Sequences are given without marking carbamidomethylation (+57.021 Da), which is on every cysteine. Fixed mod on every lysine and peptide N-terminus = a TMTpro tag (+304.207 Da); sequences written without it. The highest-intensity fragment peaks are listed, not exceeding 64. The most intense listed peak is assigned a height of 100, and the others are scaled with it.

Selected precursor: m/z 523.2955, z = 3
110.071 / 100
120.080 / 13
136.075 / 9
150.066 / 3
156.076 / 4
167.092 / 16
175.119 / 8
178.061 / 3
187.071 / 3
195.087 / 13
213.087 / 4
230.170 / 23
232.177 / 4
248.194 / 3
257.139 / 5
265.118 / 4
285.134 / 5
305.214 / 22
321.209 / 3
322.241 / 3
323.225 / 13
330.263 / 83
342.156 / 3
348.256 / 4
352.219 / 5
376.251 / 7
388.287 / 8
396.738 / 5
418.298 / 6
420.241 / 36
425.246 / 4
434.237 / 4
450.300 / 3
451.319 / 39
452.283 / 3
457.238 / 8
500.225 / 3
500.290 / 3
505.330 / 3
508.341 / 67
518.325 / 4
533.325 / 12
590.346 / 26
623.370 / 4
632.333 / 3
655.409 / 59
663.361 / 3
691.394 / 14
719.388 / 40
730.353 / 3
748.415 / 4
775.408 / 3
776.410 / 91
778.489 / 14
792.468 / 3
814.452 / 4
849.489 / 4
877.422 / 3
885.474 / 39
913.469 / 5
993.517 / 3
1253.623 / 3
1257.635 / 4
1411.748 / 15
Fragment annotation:
110.071 imm. H
120.080 imm. F
167.092 int(GH-CO)
187.071 int(GE)
195.087 int(GH)
257.139 int(HF-CO)
285.134 int(HF)
305.214 whole tag
342.156 int(GHF)
396.738 y4^2
420.241 b1
425.246 y5^2
451.319 y1
457.238 b6^2
505.330 a2
508.341 y2
533.325 b2
590.346 b3
655.409 y3
691.394 a4
719.388 b4
748.415 a5
776.410 b5
792.468 y4
849.489 y5
885.474 a6
913.469 b6
Matches:
- DLGEGHFGK - 99%
Modifications: only the fixed ones | Molecular formula: C58[13C]14H112N14[15N]4O20 | Calculated mass: 1566.8651 Da | Precursor mass error: -0.3 ppm | Cleavages seen: 8 of 8 | Order not shown by the fragments: none

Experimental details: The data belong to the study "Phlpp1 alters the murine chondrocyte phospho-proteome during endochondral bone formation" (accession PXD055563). The analysed material came from Mus musculus. Sample details: material: chondrocytes; extract: total protein (unenriched); fraction: 02. Digested with trypsin. Mass spectrometer used: Orbitrap Fusion Lumos.